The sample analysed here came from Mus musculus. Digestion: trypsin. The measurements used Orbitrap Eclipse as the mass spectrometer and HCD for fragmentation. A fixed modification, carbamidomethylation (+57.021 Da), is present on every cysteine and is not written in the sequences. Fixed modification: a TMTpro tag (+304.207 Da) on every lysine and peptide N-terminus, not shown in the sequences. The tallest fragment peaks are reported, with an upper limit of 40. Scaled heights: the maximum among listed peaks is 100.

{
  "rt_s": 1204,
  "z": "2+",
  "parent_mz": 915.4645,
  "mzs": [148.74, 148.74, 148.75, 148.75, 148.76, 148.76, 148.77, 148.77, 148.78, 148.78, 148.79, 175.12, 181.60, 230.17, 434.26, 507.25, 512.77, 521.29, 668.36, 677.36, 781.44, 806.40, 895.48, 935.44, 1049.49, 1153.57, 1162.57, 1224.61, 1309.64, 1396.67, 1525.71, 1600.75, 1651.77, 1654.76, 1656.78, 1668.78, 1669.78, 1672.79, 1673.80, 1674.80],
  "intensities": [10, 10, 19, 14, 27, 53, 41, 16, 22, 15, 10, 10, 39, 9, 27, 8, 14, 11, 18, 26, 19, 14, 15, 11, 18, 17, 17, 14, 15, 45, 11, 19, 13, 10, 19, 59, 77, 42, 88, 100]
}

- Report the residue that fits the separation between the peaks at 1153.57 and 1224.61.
  Subtraction gives 71.04, which matches the residue mass of alanine (A) (71.04).

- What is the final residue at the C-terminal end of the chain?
  R, that is, arginine.

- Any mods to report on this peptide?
  None.

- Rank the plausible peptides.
  ESFLNEEAVSASSR [very strong, 99%]

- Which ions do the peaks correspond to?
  [(175.12, "y(1)"), (507.25, "y(5)"), (677.36, "y(7)"), (806.40, "y(8)"), (935.44, "y(9)"), (1049.49, "y(10)"), (1162.57, "y(11)"), (1309.64, "y(12)"), (1396.67, "y(13)"), (434.26, "b(1)"), (521.29, "b(2)"), (668.36, "b(3)"), (781.44, "b(4)"), (895.48, "b(5)"), (1153.57, "b(7)"), (1224.61, "b(8)")]

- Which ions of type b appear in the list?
  b1, b2, b3, b4, b5, b7 and b8.

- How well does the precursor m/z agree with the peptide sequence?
  The theoretical m/z is 915.4637, which gives an error of +0.9 ppm.